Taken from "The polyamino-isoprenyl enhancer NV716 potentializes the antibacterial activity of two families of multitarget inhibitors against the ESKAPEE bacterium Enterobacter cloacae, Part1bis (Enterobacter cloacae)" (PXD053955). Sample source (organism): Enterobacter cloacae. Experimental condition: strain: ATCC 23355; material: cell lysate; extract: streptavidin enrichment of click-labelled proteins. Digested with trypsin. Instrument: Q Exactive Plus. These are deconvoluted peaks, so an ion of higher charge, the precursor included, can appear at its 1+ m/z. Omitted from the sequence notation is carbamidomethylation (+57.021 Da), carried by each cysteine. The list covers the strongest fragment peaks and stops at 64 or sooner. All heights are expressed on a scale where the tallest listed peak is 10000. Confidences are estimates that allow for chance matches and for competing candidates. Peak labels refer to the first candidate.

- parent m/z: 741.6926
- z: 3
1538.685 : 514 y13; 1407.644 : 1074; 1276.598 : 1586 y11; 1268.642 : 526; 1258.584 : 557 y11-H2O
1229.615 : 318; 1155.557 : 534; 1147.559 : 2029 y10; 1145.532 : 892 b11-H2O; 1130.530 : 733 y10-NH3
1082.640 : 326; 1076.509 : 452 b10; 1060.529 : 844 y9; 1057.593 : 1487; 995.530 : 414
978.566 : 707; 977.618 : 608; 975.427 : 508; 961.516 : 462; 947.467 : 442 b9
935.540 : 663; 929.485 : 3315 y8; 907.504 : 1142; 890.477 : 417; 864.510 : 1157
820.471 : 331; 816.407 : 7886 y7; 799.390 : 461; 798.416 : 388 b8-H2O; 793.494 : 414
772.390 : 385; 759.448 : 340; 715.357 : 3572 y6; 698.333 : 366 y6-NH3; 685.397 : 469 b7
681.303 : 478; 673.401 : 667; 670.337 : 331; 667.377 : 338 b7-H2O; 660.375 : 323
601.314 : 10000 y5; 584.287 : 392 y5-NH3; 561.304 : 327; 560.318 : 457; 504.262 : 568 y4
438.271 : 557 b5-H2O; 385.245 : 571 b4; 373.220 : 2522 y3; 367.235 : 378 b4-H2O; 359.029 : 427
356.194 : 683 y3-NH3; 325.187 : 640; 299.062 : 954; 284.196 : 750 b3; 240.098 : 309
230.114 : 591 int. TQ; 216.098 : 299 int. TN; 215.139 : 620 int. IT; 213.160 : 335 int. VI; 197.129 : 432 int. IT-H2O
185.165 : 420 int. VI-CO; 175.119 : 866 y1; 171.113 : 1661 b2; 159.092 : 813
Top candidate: AVITATQMMESMITNPMPTR, 0.99
Modified residues: none
Chemical formula: C92H159N25O30S4
Monoisotopic mass: 2222.0568 Da
Precursor mass error: -0.4 ppm
Matched intensity: 72%
Bonds covered: 14 of 19
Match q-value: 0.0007
Precursor neutral mass: 2222.056 Da
Order not shown by the fragments: A1-V2, A5-Q7, P18-T19